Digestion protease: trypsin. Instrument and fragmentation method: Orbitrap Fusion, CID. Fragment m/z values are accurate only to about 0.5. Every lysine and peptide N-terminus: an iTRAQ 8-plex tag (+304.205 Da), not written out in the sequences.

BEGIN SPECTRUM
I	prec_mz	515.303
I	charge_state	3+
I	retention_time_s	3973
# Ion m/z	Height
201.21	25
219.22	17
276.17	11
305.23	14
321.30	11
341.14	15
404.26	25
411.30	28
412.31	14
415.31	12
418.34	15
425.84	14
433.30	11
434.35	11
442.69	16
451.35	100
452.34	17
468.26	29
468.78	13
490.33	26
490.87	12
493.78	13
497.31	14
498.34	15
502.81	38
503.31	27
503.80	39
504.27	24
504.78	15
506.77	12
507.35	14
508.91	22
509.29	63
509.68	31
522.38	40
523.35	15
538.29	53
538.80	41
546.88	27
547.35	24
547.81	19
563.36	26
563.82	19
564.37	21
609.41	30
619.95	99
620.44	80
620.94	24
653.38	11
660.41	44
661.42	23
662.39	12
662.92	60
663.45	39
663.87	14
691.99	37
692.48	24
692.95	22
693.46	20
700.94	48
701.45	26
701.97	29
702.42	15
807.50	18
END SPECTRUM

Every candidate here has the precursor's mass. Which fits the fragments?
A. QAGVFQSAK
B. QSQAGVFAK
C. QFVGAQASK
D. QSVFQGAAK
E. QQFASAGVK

Answer: A
Matched b and y fragment ions: 9 for A, 3 for B, 7 for C, 3 for D and 4 for E.

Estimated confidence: 99%
Assignments:
451.35 y1
509.29 precursor-H2O+++
538.29 b8-H2O++
660.41 b4
522.38 y2
502.81 b7-H2O++
609.41 y3
468.26 b6++
404.26 b5++
547.35 b8++ or y8-H2O++
661.42 b4 M+1
807.50 b5
452.34 y1 M+1
442.69 y5++
523.35 y2 M+1
433.30 b1